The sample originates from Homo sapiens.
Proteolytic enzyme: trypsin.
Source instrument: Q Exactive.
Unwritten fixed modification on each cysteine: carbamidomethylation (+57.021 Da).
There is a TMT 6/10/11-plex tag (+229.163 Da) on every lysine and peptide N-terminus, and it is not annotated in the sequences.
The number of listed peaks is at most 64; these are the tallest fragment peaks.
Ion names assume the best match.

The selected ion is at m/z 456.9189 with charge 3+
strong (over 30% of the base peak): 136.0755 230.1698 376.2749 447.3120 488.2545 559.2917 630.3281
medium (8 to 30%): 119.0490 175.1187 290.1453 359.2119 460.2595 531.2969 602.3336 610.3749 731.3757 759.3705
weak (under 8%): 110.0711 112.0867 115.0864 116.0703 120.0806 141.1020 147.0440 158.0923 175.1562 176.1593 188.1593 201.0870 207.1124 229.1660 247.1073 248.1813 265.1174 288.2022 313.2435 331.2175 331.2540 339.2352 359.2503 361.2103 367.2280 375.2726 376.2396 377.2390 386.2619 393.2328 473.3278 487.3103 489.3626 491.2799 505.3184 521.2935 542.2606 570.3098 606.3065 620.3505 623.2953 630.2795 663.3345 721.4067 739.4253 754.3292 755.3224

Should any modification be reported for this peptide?
No, nothing to report.

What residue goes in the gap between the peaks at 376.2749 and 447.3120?
The gap amounts to 71.0371; the matching residue is alanine (A) at residue mass 71.0371.

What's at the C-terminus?
Lysine, i.e. K.

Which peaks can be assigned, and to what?
| m/z | ion |
|---|---|
| 136.0755 | imm(Y) |
| 201.0870 | internal EA |
| 230.1698 | intact tag |
| 331.2175 | a1 |
| 359.2119 | b1 |
| 359.2503 | y1-NH3 |
| 361.2103 | y4-H2O^2 |
| 376.2749 | y1 |
| 447.3120 | y2 |
| 460.2595 | a2 |
| 488.2545 | b2 |
| 531.2969 | a3 |
| 559.2917 | b3 |
| 602.3336 | a4 |
| 610.3749 | y3 |
| 630.3281 | b4 |
| 721.4067 | y4-H2O |
| 731.3757 | a5 |
| 759.3705 | b5 |

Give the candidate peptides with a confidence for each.
1) EEAAEYAK [99%]